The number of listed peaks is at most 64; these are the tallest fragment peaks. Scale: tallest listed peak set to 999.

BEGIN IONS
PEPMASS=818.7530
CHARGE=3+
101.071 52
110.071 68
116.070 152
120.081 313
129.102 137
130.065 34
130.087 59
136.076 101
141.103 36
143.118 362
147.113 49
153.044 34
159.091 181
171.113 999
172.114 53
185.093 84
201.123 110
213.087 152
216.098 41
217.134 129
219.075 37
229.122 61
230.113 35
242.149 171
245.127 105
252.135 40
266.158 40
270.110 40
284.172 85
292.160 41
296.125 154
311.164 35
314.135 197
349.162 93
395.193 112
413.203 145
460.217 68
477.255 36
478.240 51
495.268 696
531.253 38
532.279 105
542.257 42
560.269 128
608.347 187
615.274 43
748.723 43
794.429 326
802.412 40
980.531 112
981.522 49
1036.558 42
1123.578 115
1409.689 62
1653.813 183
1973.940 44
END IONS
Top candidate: VAAPDTVFPFSQAE[Methyl]SVWLPNHK (confidence 90%)
Mods: methylation on E14
Chemical formula: C115H168N28O32
Bond coverage: 11 of 21
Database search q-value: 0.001
Species: Bacillus subtilis
Neutral mass: 2453.237 Da
Order not fixed by the main ion series: V1-A2, P4-F8, P9-F10, S11-A13, S15-V16, P19-N20
Fragment matches: 101.071 is Q immonium, 110.071 is H immonium, 120.081 is F immonium, 129.102 is y1-H2O, 130.087 is y1-NH3, 143.118 is a2, 147.113 is y1, 159.091 is W immonium, 171.113 is b2, 185.093 is internal PD-CO, 201.123 is internal TV, 213.087 is internal PD, 216.098 is internal SQ, 217.134 is internal FP-CO, 242.149 is b3, 245.127 is internal FP, 266.158 is y2-H2O, 284.172 is y2, 296.125 is internal PDT-H2O, 314.135 is internal PDT, 349.162 is internal PNH, 413.203 is internal PDTV, 460.217 is internal PFSQ, 477.255 is y4-H2O, 478.240 is y4-NH3, 495.268 is y4, 531.253 is internal PFSQA, 560.269 is internal PDTVF, 608.347 is y5, 794.429 is y6, 980.531 is y8, 1123.578 is y9, 1409.689 is y12, 1653.813 is y14

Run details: The biological source of the sample is Bacillus subtilis subsp. subtilis str. 168. Conditions of this sample: strain: 168. The peptides result from digestion with trypsin. Acquired on Q Exactive.